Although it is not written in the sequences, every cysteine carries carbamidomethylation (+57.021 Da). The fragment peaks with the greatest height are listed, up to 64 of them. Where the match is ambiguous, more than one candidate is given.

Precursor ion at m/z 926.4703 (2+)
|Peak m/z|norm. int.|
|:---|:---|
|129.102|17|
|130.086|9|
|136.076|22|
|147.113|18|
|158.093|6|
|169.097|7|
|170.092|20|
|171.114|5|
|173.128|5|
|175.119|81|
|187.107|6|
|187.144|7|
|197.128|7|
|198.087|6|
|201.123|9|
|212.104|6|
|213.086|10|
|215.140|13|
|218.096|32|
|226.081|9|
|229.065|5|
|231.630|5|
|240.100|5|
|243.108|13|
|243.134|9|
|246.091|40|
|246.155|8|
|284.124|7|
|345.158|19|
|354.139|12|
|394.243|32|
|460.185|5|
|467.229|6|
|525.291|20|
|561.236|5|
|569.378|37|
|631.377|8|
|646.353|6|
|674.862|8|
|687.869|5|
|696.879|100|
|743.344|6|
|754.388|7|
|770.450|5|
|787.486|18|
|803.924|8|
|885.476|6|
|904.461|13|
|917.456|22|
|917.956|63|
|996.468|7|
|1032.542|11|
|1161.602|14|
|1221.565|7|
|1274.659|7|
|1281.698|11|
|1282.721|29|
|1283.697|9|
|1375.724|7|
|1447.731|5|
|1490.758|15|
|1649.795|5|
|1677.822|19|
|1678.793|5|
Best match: NMVDTLEFDRLTLER
Confidence: confident, 99%
Not ruled out: none found
Calculated mass: 1850.9196 Da
Mass error: +3.5 ppm
Matched intensity: 61%
Cleavages seen: 8 of 14
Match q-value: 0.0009
Protein's organism: Caenorhabditis elegans
Observed mass: 1850.926 Da
Stretches of unproven order: N1-M2, L6-E7, F8-D9, L11-E14
Peaks accounted for: 158.093 y1-NH3, 175.119 y1, 187.144 internal TL-CO, 197.128 internal TL-H2O, 215.140 internal TL, 218.096 a2, 229.065 b2-NH3, 243.134 internal LE, 246.091 b2, 345.158 b3, 460.185 b4, 525.291 y8++, 561.236 b5, 631.377 y5, 646.353 y10++, 687.869 y11-H2O++, 696.879 y11++, 754.388 y12++, 770.450 y6-NH3, 787.486 y6, 803.924 y13++, 885.476 y7-NH3, 917.456 precursor-H2O++, 917.956 precursor-NH3++, 1032.542 y8-NH3, 1161.602 y9-NH3, 1221.565 b10, 1274.659 y10-NH3, 1375.724 y11-NH3, 1490.758 y12-NH3, 1677.822 b14

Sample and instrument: Organisms in this study: Caenorhabditis elegans and Homo sapiens. The enzyme used for digestion was trypsin. Measured on Q Exactive HF (HCD).